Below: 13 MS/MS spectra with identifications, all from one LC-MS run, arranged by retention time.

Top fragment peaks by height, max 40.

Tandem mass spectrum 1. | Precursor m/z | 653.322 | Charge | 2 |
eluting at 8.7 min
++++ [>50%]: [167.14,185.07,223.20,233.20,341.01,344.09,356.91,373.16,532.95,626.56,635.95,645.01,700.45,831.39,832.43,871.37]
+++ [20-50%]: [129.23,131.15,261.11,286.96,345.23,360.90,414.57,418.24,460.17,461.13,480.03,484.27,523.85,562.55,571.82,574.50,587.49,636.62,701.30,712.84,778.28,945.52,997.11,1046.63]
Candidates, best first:
1. EMTLDQKSPEK, probability 90%
Mods: none
Intensity explained: 17%
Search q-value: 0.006
Residues the ladder does not order: E1-M2, T3-L4, D5-K7, P9-K11
Fragment matches: a2 (233.20) | b2 (261.11) | b3-H2O (344.09) | y3 (373.16) | y4 (460.17) | y7 (831.39)

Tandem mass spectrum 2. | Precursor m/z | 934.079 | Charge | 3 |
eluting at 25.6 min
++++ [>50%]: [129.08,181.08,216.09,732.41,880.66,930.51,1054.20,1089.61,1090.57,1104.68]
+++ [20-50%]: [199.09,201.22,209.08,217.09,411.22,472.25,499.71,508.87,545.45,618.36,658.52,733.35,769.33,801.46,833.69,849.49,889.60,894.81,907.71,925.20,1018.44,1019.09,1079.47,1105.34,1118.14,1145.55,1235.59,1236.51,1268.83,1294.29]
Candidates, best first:
1. SQTDTEGNVTAESSSAGVSMEPSHYTK, probability 90%
Mods: none
Intensity explained: 31%
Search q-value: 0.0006
Residues the ladder does not order: S1-Q2, T3-A11, E12-A16, G17-V18, S19-E21, P22-H24, Y25-K27
Fragment matches: y1-H2O (129.08) | b2-NH3 (199.09) | b2 (216.09) | y3 (411.22) | y11^2 or y5-NH3 (618.36) | y6 (732.41) | y6 isotope (733.35) | y9 (1079.47) | b11 (1104.68) | b23-H2O^2 (1118.14) | y11 (1235.59) | y11 isotope (1236.51)

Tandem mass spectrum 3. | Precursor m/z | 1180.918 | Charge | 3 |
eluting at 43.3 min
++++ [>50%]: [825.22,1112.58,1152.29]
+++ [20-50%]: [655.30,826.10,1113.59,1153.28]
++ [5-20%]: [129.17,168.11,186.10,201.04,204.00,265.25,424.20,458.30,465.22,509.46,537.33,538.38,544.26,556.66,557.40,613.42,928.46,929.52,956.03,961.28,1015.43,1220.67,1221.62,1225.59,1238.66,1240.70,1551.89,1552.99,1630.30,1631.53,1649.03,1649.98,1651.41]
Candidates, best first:
1. GPQPSSGINGNTQPPSTSGQPPASAIPSPSASKPWR, probability 90%
Mods: none
Intensity explained: 68%
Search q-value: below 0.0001
Residues the ladder does not order: G1-Q3, P4-Q13, P14-T17, S18-Q20, P22-A25, P29-K33, P34-R36
Fragment matches: b3-H2O (265.25) | y3 (458.30) | b6-NH3 (537.33) | b6-NH3 isotope (538.38) | y10^2 (556.66) | y11^2 (613.42) | y5-H2O (655.30) | y16^2 (825.22) | y8 (928.46) | y19^2 (961.28) | y9 (1015.43) | y10 (1112.58) | y10 isotope (1113.59) | y23^2 (1152.29) | b13-H2O (1220.67) | b13-NH3 (1221.62) | y11 (1225.59) | b13 (1238.66) | y15 (1551.89) | y33^2 (1630.30) | y16 (1649.03) | y16 isotope (1649.98)

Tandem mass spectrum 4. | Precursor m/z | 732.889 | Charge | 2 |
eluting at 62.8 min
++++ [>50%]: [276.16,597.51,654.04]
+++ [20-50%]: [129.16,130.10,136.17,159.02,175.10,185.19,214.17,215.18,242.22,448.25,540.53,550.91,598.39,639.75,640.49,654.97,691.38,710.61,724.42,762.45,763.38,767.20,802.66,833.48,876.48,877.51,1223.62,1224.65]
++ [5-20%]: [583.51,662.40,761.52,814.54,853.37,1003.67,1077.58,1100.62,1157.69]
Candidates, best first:
1. QLFSIDVTTGEVR, probability 90%
Mods: none
Intensity explained: 16%
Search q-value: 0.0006
Residues the ladder does not order: Q1-L2, F3-I5, T8-V12
Fragment matches: y1 (175.10) | a2 (214.17) | b2 (242.22) | a4 (448.25) | y6 (662.40) | y7 (761.52) | y8 (876.48) | y11 (1223.62)

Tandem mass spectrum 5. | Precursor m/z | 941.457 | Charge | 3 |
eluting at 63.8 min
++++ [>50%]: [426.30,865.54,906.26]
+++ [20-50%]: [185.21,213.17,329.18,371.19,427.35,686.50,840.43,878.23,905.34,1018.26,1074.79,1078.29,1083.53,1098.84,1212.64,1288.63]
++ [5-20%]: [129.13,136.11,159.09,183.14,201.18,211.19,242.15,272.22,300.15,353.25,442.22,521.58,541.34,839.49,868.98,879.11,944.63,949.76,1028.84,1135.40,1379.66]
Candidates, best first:
1. LQQEAGSGILAPAGM[Oxidation]GLEEDGLQDPGPR, probability 90%
Mods: oxidation on M15
Intensity explained: 35%
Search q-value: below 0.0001
Residues the ladder does not order: L1-Q2, Q3-G6, S7-A11, P12-L17, E19-D20, G21-Q23, P27-R28
Fragment matches: b2 (242.15) | y2 (272.22) | y3 (329.18) | b3-NH3 (353.25) | y4 (426.30) | y4 isotope (427.35) | y5 (541.34) | y8 (839.49) | y17-H2O^2 (868.98) | y17^2 (878.23) | y10 (1083.53) | y22^2 (1098.84) | y11 (1212.64)

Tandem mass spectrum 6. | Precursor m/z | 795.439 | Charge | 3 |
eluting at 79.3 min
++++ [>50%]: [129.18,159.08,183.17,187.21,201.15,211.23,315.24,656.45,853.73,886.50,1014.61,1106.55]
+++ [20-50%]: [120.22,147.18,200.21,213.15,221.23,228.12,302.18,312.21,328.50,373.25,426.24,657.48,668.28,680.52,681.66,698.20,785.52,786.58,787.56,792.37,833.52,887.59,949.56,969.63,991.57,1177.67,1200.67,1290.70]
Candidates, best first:
1. VSSVAVQTVAEISVQTEPLGTIR, probability 90%
Mods: none
Intensity explained: 31%
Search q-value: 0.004
Residues the ladder does not order: V1-S2, S3-V4, A5-I12, S13-V14, P18-R23
Fragment matches: a2 (159.08) | b2 (187.21) | y6^2 (328.50) | b4 (373.25) | b5-H2O (426.24) | y6 (656.45) | y7 (785.52) | y8 (886.50) | y8 isotope (887.59) | y9 (1014.61) | y11 (1200.67)

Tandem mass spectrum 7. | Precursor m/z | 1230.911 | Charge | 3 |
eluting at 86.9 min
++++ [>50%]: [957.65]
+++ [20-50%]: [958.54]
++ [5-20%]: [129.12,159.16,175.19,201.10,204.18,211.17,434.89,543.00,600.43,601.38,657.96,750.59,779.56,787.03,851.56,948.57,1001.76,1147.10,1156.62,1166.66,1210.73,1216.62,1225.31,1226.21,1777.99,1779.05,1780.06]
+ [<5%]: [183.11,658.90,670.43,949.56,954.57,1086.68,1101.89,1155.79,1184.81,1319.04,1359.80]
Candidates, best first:
1. ARSQGPRDTDDDEEEPDPYGFIVQTAEIAEIAR, probability 90%
Mods: none
Intensity explained: 54%
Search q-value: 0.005
Residues the ladder does not order: A1-D8, T9-D10, P16-D17, P18-Q24, T25-A32
Fragment matches: y1 (175.19) | b2-NH3 (211.17) | b8^2 (434.89) | b10^2 (543.00) | b11^2 or b16^3 (600.43) | b12^2 (657.96) | b14^2 (787.03) | b15^2 (851.56) | b17-H2O^2 (948.57) | b17^2 (957.65) | parent-H2O^3 (1225.31) | b24^2 (1359.80) | y16 (1777.99)

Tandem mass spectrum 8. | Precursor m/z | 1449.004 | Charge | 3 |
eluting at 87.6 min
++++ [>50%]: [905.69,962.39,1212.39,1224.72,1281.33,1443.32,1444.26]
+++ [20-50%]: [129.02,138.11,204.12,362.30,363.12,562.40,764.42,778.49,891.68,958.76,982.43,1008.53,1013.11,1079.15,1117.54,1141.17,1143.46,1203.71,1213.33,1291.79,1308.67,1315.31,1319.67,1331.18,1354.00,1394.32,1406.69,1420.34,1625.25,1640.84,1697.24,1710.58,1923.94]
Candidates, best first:
1. ASEDWWEGRHNGVDGLIPHQYIVVQDMDDAFSDSLSQK, probability 90%
Mods: none
Intensity explained: 51%
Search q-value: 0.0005
Residues the ladder does not order: A1-D4, W5-R9, H10-D14, G15-L16, P18-H19, V23-D29, A30-F31, S32-D33, S34-L35, Q37-K38
Fragment matches: y1-H2O (129.02) | y2^2 (138.11) | y3 (362.30) | y5 (562.40) | y7 (764.42) | b16^2 (905.69) | b17^2 (962.39) | y9 (982.43) | b19^2 (1079.15) | b9 (1117.54) | b20^2 (1143.46) | y11 or y21^2 (1212.39) | b21^2 (1224.72) | b22^2 (1281.33) | y34^3 (1315.31) | y24^2 (1354.00) | parent-H2O^3 (1443.32)

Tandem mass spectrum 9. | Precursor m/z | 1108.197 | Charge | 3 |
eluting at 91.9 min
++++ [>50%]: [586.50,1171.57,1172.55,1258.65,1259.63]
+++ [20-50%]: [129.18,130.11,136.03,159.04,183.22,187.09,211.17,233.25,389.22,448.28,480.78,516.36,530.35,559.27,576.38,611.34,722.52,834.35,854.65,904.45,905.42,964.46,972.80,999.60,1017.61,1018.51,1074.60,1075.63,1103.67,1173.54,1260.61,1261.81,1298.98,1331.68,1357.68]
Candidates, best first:
1. FIQYGILTVAEQDDQEDVSPGLAEQQWDK, probability 90%
Mods: none
Intensity explained: 53%
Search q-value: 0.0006
Residues the ladder does not order: F1-Q3, Y4-I6, L7-D17, G21-L22, A23-Q25, W27-K29
Fragment matches: y1-H2O (129.18) | imm. Y (136.03) | imm. W (159.04) | a2 (233.25) | b3 (389.22) | y3 (448.28) | y4-NH3 (559.27) | y4 (576.38) | y10^2 (586.50) | b6 (722.52) | y7 (904.45) | y8-H2O (999.60) | y8 or b9-H2O (1017.61) | b9-NH3 (1018.51) | y9 (1074.60) | y10 (1171.57) | y10 isotope (1172.55) | y11 (1258.65) | y12 (1357.68)

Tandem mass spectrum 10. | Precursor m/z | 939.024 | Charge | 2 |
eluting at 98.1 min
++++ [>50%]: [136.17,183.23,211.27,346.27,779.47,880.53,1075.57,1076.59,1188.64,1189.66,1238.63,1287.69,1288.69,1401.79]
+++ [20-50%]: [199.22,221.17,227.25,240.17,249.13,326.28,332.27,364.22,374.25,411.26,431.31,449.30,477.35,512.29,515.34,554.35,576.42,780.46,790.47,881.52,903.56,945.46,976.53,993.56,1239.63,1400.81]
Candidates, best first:
1. YSLLIVIGDIGTESQLR, probability 90%
Mods: none
Intensity explained: 33%
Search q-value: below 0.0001
Residues the ladder does not order: Y1-L3, G8-D9, G11-R17
Fragment matches: b3-H2O (346.27) | b3 (364.22) | a4 (449.30) | b4 (477.35) | y7 (790.47) | y8 (903.56) | y10 (1075.57) | y10 isotope (1076.59) | y11 (1188.64) | y12 (1287.69) | y13 (1400.81)

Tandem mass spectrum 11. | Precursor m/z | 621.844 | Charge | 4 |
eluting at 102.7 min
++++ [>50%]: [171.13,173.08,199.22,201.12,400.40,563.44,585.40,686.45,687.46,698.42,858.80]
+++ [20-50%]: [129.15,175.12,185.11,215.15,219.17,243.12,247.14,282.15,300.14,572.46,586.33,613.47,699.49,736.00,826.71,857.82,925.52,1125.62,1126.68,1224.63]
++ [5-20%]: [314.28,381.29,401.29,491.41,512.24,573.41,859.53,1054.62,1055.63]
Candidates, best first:
1. VVTVLEEPFVM[Oxidation]VAENILGQPKR, probability 99%
Mods: oxidation on M11
Intensity explained: 58%
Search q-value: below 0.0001
Residues the ladder does not order: V4-L5, P8-F9, N15-I16, G18-Q19, P20-K21
Fragment matches: a2 (171.13) | y1 (175.12) | b2 (199.22) | b3-H2O (282.15) | b3 (300.14) | b4-H2O (381.29) | y3 (400.40) | y3 isotope (401.29) | b5 (512.24) | y10^2 (563.44) | y15^3 (572.46) | y5 (585.40) | y5 isotope (586.33) | y12^2 (686.45) | y6 (698.42) | y13^2 (736.00) | y15^2 (857.82) | y8 (925.52) | y9 (1054.62) | y10 (1125.62) | y10 isotope (1126.68) | y11 (1224.63)

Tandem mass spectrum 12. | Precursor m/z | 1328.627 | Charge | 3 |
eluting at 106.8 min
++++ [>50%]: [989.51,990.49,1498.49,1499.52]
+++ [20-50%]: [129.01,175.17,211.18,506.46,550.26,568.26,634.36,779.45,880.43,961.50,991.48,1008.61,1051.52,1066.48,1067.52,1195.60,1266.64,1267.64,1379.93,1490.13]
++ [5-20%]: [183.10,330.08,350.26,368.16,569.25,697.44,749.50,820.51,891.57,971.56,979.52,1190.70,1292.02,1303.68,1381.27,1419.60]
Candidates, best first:
1. DHDVTPNPLPPVQNGEASTGEYATNLAESVMQDAFIR, probability 90%
Mods: none
Intensity explained: 57%
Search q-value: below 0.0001
Residues the ladder does not order: D1-D3, V4-T5, P6-N7, P8-L9, P10-A17, S18-N25, Q32-D33, A34-I36
Fragment matches: y1 (175.17) | b3 (368.16) | y4 (506.46) | b5-H2O (550.26) | b5 (568.26) | b5 isotope (569.25) | y6 (749.50) | b7 (779.45) | y7 (880.43) | b17^2 (891.57) | y8-H2O or a9 (961.50) | b9-H2O (971.56) | y8 (979.52) | b9 (989.51) | b9 isotope (990.49) | y9 (1066.48) | y9 isotope (1067.52) | y10 (1195.60) | y11 (1266.64) | y12 (1379.93) | y28^2 (1498.49)

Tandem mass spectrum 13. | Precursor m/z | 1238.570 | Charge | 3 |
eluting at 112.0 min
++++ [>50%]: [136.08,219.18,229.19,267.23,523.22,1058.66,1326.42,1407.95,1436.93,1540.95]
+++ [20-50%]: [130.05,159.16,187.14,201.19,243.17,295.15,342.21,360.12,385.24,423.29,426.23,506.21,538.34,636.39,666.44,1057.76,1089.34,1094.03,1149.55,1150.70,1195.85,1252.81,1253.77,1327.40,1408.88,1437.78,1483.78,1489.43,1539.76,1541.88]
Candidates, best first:
1. YMNNITYYFDNVSSNEIYSMDQELLKDYIK, probability 90%
Mods: none
Intensity explained: 38%
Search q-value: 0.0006
Residues the ladder does not order: Y1-M2, D10-D21, Q22-L25, Y28-K30
Fragment matches: imm. Y (136.08) | a2 (267.23) | b2 (295.15) | y3 (423.29) | b4 (523.22) | y4 (538.34) | b5 (636.39) | y5 (666.44) | y9 (1149.55) | y21^2 (1252.81) | y22^2 (1326.42) | y23^2 (1407.95) | y24^2 (1489.43) | y25^2 (1539.76)

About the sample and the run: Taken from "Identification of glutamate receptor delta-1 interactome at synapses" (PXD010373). Sample origin: Mus musculus. The study maps proteins that bind the glutamate receptor delta-1 (GluD1) at developing synapses, to explain how it organises inhibitory synapses. GluD1 was immunoprecipitated from synaptic membrane fractions of postnatal day 15 mouse brains in three independent replicates, each compared with a control pull-down using total rabbit IgG. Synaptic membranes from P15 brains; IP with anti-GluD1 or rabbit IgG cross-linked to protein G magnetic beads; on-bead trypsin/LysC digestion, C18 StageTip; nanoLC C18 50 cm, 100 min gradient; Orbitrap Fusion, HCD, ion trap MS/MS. Experimental condition: strain: Swiss; material: brain synaptic membrane fraction; time: postnatal day 15; extract: immunoprecipitation, on-bead tryptic digest. Proteins were subjected to digestion with trypsin. Setup: Orbitrap Fusion Lumos, HCD. Expect fragment mass errors of up to 0.5 m/z.